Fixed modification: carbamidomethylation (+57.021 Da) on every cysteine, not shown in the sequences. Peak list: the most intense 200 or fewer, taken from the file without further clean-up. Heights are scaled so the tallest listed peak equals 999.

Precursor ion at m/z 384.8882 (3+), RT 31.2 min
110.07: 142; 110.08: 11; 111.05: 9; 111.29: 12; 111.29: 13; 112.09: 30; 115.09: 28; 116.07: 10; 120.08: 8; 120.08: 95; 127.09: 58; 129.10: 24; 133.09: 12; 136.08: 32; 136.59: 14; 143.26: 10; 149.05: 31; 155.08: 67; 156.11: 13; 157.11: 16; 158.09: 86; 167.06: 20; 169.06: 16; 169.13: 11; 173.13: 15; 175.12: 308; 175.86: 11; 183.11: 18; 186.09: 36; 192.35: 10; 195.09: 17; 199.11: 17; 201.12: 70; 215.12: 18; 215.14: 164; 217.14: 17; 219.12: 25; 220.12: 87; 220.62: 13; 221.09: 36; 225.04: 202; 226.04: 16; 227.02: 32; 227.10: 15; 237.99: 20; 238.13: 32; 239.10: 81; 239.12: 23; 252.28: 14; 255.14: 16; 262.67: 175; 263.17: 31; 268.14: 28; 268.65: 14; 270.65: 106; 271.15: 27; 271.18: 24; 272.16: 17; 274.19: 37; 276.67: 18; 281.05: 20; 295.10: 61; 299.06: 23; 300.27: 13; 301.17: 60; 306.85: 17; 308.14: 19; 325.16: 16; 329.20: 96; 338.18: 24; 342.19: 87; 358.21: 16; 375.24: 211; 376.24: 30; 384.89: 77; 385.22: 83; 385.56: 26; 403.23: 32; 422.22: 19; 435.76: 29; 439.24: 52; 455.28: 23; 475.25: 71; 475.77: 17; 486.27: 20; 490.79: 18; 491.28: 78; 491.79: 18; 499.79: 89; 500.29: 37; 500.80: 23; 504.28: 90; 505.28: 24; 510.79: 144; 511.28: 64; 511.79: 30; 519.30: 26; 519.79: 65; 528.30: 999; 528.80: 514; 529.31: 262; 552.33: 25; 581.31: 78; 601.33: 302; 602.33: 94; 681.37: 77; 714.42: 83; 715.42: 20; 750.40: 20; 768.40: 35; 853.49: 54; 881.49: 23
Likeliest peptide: PGQRLPESLR (almost certain)
Monoisotopic mass: 1151.6411 Da
Mass error: +1.4 ppm
Bond coverage: 8 of 9
Protein match: Phosphoethanolamine/phosphocholine phosphatase (PHOSPHO1, Q8TCT1)
Position in protein: 51-60
Protein's organism: Homo sapiens
Neutral mass: 1151.643 Da
Stretches of unproven order: S8-L9
Identified fragments: 112.09: R-NH3 immonium; 127.09: a2; 155.08: b2; 157.11: y1-H2O; 158.09: y1-NH3; 173.13: int SL-CO; 175.12: y1; 183.11: int SL-H2O; 186.09: int GQ; 199.11: int PE-CO; 201.12: int SL; 220.12: b4++; 220.62: b4++ M+1; 227.10: int PE; 255.14: a3; 271.18: y2-NH3; 276.67: b5++; 301.17: y5++; 342.19: int GQR; 358.21: y3-NH3; 375.24: y3; 376.24: y3 M+1; 384.89: prec+++; 385.22: prec+++ M+1; 385.56: prec+++ M+2; 422.22: b4-NH3; 435.76: y7++; 439.24: b4; 455.28: int GQRL; 486.27: y4-H2O; 490.79: y8-H2O++; 491.28: y8-NH3++; 491.79: y8-NH3++ M+1; 499.79: y8++; 500.29: y8++ M+1; 500.80: y8++ M+2; 504.28: y4; 505.28: y4 M+1; 519.30: y9-H2O++; 519.79: y9-NH3++; 528.30: y9++; 528.80: y9++ M+1; 529.31: y9++ M+2; 552.33: b5; 601.33: y5; 602.33: y5 M+1; 714.42: y6; 715.42: y6 M+1; 853.49: y7-NH3

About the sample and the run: In terms of species, the sample is from Homo sapiens. Fragment ions were generated by HCD.